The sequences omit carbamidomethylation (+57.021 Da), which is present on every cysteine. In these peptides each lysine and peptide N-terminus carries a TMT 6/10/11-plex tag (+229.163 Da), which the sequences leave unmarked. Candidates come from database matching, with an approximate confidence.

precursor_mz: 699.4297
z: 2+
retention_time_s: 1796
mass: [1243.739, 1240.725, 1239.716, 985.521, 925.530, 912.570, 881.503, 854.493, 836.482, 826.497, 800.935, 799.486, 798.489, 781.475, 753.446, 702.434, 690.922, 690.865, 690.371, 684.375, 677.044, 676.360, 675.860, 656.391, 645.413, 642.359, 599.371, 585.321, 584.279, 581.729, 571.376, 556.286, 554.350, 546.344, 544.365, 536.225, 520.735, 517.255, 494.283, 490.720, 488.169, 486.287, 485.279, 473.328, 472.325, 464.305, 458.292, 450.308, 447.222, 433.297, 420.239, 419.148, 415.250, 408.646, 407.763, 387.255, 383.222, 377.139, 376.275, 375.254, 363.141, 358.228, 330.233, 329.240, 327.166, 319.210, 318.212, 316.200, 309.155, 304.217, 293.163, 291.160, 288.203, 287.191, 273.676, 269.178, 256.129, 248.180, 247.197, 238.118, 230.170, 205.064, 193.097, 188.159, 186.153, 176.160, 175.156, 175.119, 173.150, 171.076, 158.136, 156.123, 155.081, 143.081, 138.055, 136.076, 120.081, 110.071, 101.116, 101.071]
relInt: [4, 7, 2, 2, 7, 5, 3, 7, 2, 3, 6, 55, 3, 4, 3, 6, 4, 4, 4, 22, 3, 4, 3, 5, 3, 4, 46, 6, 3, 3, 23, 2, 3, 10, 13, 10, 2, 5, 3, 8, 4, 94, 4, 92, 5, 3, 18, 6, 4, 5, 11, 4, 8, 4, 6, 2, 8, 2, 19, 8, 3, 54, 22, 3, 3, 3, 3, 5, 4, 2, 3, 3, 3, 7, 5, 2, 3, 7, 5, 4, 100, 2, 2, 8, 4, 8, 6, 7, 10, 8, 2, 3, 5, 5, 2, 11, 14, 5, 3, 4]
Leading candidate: QQLPGTAPK
Chance of being right: 0.99
Other possibilities: none
Mods: only the fixed ones | Calculated mass: 1396.8444 Da | Error: +0.3 ppm | Matched intensity: 61% | Bonds covered: 8 of 8 | Observed mass: 1396.845 Da
Fragment annotation:
ion	m/z
imm. Q	101.071
int PG	155.081
intact tag	230.170
int PGT-H2O	238.118
int PGT	256.129
int PGTA	327.166
a1+	330.233
b1+	358.228
y1+	376.275
a2+	458.292
y2+	473.328
b2+	486.287
y3+	544.365
a3+	571.376
b3+	599.371
y4+	645.413
prec-NH3++	690.922
y5+	702.434
b5+	753.446
y6-H2O+	781.475
y6+	799.486
a6+	826.497
b6-H2O+	836.482
b6+	854.493
y7+	912.570
b7+	925.530

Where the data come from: This one is from Homo sapiens. Recorded for this sample: run type: fraction series; material: corneal stroma tissue (surgical lenticule); clinical group: myopia; tmt channels: low myopia (3 pools) and high myopia (3 pools); fraction: fraction 11. The sample was digested using trypsin. Acquired on Q Exactive with HCD.